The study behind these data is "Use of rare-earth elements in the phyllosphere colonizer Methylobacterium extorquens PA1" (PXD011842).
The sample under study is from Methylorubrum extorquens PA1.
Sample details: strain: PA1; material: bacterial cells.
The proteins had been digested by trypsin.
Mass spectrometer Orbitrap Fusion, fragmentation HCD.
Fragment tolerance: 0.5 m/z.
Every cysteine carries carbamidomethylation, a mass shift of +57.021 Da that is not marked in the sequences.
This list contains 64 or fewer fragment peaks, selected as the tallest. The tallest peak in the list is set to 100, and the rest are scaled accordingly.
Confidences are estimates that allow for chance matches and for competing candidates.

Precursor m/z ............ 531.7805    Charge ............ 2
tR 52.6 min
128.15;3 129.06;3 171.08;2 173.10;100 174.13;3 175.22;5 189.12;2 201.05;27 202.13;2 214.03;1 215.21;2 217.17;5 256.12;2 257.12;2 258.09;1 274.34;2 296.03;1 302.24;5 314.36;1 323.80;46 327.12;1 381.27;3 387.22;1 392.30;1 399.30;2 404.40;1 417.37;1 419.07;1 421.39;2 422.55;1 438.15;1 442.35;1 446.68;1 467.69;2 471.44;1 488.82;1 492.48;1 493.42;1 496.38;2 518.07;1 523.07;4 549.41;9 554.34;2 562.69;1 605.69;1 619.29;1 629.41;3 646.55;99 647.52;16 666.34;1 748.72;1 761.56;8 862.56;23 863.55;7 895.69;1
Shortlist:
  SITDPGAFVR	99%
Precursor mass error: -3.9 ppm | Bonds covered: 6 of 9 | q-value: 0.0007 | Precursor neutral mass: 1061.546 Da | Order taken from the database: S1-I2, G6-A7, F8-V9
Fragment assignments:
a2: 173.10
y1: 175.22
b2: 201.05
b3: 302.24
y6++: 323.80
y7++: 381.27
y3: 421.39
precursor-H2O++: 523.07
y5: 549.41
b6-NH3: 554.34
y6-NH3: 629.41
y6: 646.55
y6 isotope: 647.52
y8: 862.56
y8 isotope: 863.55